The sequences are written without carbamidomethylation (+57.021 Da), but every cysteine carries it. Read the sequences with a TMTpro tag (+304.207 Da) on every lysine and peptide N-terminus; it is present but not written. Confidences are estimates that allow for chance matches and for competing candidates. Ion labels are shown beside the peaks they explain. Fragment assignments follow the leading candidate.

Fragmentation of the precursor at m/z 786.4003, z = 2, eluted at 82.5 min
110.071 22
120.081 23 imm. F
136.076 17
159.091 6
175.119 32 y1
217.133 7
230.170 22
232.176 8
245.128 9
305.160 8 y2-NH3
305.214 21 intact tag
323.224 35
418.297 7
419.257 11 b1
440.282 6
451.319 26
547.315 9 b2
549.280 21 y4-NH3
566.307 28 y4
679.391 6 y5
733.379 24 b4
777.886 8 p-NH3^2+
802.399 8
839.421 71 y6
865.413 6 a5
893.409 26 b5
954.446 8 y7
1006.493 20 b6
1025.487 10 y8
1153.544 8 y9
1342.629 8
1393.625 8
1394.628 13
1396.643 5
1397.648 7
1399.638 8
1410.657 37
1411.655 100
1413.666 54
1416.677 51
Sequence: NQADCIPFFR
Assignment confidence: 99%
Formula: C64[13C]7H107N17[15N]2O19S
Calculated mass: 1570.7887 Da
Cleavages seen: 7 of 9
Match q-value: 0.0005
Protein match: Myeloperoxidase (MPO, P05164)
Residues: 305-314
Precursor neutral mass: 1570.786 Da
Order not fixed by the main ion series: P7-F9

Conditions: Sample organism: Homo sapiens. Enzymatic digestion was performed using trypsin. The mass spectrometer used was Orbitrap Exploris 480, with HCD as the fragmentation method.